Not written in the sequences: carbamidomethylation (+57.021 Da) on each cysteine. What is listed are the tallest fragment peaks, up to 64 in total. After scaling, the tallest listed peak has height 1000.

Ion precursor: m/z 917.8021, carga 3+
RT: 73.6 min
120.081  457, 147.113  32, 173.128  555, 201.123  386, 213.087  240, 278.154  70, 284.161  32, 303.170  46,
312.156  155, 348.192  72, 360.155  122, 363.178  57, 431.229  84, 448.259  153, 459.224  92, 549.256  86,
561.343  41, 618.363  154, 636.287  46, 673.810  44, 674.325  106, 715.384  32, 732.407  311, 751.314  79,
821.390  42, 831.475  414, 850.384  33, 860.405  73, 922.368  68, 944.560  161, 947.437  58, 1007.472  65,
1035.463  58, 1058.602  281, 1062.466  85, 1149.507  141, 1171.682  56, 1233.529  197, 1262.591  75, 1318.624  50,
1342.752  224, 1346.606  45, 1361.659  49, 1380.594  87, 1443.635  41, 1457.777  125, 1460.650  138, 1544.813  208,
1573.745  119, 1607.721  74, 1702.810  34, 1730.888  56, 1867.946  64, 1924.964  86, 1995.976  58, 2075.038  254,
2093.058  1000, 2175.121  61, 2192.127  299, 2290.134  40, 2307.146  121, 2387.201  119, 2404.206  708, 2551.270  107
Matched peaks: 147.113: y1+ +K, 278.154: y2+ +M, 448.259: y4+ +GL, 561.343: y5+ +L, 618.363: y6+ +G, 732.407: y7+ +N, 831.475: y8+ +V, 944.560: y9+ +I, 1058.602: y10+ +N, 1171.682: y11+ +I, 1342.752: y13+ +GN, 1457.777: y14+ +N[Deamidated], 1544.813: y15+ +S, 1730.888: y16+ +W, 1867.946: y17+ +H, 1924.964: y18+ +G, 2093.058: y20+ +PA, 2192.127: y21+ +V, 2307.146: y22+ +D, 2404.206: y23+ +P, 2551.270: y24+ +F, 201.123: b2+ +SI, 348.192: b3+ +F, 431.229: y4-NH3+, 715.384: y7-NH3+, 2075.038: y20-H2O+, 2290.134: y22-NH3+, 173.128: a2+, 213.087: int PD, 312.156: int PDV, 360.155: int FPD, 363.178: int PAGH, 459.224: int FPDV, 549.256: int PAGHW, 636.287: int PAGHWS, 120.081: F immonium
Peptide: SIFPDVPAGHWSN[Deamidated]GNINIVNGLGLMK [0.98]
PTMs: deamidation on N13
Molecular formula: C124H191N33O36S
Calculated monoisotopic mass: 2750.3850 Da
Precursor error: -0.2 ppm
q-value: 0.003
Observed mass: 2750.384 Da
Stretches of unproven order: S1-I2, P7-A8, G14-N15, G23-L24

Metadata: Digest: trypsin. Analysis was carried out on Orbitrap Exploris 480.